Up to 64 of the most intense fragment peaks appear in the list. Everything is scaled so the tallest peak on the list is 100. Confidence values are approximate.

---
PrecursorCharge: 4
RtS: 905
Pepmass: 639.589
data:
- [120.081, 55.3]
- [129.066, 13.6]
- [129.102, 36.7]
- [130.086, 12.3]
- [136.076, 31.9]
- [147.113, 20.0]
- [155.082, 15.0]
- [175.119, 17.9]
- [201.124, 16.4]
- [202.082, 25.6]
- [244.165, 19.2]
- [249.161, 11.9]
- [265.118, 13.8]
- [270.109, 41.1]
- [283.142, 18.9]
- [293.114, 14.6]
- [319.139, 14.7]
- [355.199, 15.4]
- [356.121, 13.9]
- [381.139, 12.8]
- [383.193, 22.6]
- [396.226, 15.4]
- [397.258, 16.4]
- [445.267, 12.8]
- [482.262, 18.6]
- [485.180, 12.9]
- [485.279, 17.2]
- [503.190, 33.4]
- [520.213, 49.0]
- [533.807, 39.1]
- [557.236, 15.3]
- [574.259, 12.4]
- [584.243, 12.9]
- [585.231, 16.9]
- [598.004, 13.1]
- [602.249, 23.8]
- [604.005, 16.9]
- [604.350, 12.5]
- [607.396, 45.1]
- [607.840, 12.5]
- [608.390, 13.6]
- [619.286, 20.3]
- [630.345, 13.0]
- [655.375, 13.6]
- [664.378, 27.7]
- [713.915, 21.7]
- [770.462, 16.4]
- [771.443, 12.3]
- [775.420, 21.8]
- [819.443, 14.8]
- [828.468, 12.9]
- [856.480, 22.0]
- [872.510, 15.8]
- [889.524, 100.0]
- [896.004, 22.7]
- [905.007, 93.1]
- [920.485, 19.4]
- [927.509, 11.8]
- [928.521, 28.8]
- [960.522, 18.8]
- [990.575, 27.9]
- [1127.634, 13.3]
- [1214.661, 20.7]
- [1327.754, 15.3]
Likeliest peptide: SNGNFVQPGDLVLSHTPGQPLHIK
Assignment confidence: firm
Could also be: none in contention
Elemental formula: C114H179N33O34 | Intensity explained: 68% | Bond coverage: 15 of 23 | Neutral mass: 2554.327 Da
Identified fragments: 147.11 (y1), 397.26 (y3), 607.40 (y5), 889.52 (y8), 445.27 (y8^2), 990.58 (y9), 1127.63 (y10), 1214.66 (y11), 607.84 (y11^2), 1327.75 (y12), 664.38 (y12^2), 713.92 (y13^2), 770.46 (y14^2), 856.48 (y16^2), 905.01 (y17^2), 202.08 (b2), 520.21 (b5), 619.29 (b6), 129.10 (y1-18), 130.09 (y1-17), 872.51 (y8-17), 655.38 (y12-18^2), 819.44 (y15-17^2), 896.00 (y17-18^2), 960.52 (y18-17^2), 356.12 (b4-17), 503.19 (b5-17), 602.25 (b6-17), 155.08 (internal PG), 201.12 (internal LS), 270.11 (internal PGD), 283.14 (internal QPG), 319.14 (internal GNF), 383.19 (internal PGDL), 396.23 (internal GQPL), 482.26 (internal PGDLV), 120.08 (Imm-F)

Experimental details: Conditions of this sample: strain: H9c2. Digestion of the proteins employed trypsin. Tandem mass spectra were obtained by HCD.